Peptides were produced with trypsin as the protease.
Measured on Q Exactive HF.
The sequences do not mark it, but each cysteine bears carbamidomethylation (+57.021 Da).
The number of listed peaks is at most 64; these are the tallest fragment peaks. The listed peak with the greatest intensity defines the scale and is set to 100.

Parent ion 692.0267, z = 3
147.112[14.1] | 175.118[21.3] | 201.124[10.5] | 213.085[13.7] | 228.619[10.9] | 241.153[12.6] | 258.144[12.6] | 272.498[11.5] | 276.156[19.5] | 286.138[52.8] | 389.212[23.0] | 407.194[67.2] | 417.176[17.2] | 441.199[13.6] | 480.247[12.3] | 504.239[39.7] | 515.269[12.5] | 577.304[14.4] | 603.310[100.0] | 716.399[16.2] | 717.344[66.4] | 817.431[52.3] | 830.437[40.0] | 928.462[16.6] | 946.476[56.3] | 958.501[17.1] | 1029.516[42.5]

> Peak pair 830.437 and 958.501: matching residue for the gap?
The separation is 128.064, consistent with glutamine (Q) at residue mass 128.059.

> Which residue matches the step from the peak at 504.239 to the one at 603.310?
The interval measures 99.071 and matches valine (V), residue mass 99.068.

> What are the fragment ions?
175.118 -> y1, 389.212 -> y3, 504.239 -> y4, 603.310 -> y5, 716.399 -> y6, 817.431 -> y7, 946.476 -> y8, 717.344 -> b6, 830.437 -> b7, 958.501 -> b8, 1029.516 -> b9, 928.462 -> y8-H2O, 441.199 -> int(PVED)

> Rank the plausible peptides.
IPVEDYIQAVETLVDVDR, secure, 99%